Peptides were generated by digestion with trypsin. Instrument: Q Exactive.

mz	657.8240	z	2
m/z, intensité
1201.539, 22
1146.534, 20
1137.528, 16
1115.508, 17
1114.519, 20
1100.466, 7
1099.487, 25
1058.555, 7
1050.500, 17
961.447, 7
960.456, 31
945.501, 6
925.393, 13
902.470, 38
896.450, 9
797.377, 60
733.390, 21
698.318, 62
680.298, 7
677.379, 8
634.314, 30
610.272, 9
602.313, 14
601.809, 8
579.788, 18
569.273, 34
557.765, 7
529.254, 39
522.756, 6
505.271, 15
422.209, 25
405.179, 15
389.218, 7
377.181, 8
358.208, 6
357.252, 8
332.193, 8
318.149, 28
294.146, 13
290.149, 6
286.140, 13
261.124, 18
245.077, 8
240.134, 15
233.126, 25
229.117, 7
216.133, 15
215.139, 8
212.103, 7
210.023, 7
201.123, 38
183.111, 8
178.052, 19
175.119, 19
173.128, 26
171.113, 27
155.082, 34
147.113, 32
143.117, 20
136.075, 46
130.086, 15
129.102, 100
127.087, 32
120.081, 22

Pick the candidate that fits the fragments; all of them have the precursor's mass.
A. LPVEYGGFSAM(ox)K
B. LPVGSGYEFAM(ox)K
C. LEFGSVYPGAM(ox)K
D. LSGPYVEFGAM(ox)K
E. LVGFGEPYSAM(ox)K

The answer is D, LSGPYVEFGAM(ox)K. The counts of b and y ions that match are 4 for A, 3 for B, 4 for C, 12 for D and 3 for E.

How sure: confident, 99%
Labelled peaks:
120.081: imm F
127.087: int. GP-CO
129.102: y1-H2O
130.086: y1-NH3
136.075: imm Y
147.113: y1
155.082: int. GP
173.128: a2
183.111: b2-H2O
201.123: b2
229.117: int. VE
233.126: int. PY-CO
240.134: b3-H2O
261.124: int. PY
294.146: y2
358.208: y4-CH4SO
405.179: y4-NH3
422.209: y4
529.254: y9++
557.765: y10++
569.273: y5
634.314: y6-CH4SO
680.298: y6-H2O
698.318: y6
733.390: y7-CH4SO
797.377: y7
896.450: y8-CH4SO
960.456: y8
1114.519: y10
1201.539: y11